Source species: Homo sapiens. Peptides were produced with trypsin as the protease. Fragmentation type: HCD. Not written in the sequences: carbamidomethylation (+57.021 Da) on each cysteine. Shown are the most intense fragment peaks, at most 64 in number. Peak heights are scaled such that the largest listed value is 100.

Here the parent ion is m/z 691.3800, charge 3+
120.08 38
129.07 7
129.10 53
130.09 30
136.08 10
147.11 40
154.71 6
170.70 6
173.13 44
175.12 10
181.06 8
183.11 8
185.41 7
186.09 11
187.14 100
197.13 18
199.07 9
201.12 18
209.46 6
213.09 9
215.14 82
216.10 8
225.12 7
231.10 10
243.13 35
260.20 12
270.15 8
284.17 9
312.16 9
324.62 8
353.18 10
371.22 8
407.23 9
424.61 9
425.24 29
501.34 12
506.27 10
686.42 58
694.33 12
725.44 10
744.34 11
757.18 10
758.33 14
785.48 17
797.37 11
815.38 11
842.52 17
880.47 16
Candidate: EIVTEIESISQGVGQIQLK as its M+1 isotope, 60%; EIVTEIESISQ[+0.9840]GVGQIQLK, 30%
A deamidated peptide is hard to tell from a heavier isotope of the unmodified one.
Measured neutral mass: 2071.118 Da (M+1 peak)
Identified fragments, assuming the first: 215.14 is a2, 686.42 is y6, 129.10 is y1-H2O, 147.11 is y1, 243.13 is b2, 130.09 is y1-NH3, 425.24 is b4-H2O, 842.52 is y8, 785.48 is y7, 260.20 is y2, 501.34 is y4, 225.12 is b2-H2O